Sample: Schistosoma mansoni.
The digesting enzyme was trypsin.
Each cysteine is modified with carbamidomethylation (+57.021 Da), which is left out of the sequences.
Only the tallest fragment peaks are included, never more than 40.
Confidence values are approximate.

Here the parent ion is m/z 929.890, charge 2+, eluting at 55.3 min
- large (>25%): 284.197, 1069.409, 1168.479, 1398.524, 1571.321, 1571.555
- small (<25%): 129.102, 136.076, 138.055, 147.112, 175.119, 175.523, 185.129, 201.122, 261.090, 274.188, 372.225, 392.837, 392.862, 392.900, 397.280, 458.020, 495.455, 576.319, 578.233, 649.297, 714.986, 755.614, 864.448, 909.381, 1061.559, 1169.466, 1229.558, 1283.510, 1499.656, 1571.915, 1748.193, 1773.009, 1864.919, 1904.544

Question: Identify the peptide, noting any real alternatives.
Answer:
  VTM(ox)LDDVCMEMDEVR (very strong, 99%)

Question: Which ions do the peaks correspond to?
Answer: 175.119: y1, 201.122: b2, 274.188: y2, 649.297: y5, 909.381: y7, 1069.409: y8, 1168.479: y9, 1283.510: y10, 1398.524: y11

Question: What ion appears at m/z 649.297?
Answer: m/z 649.297: y5, the last 5 residues (MDEVR), charge 1+.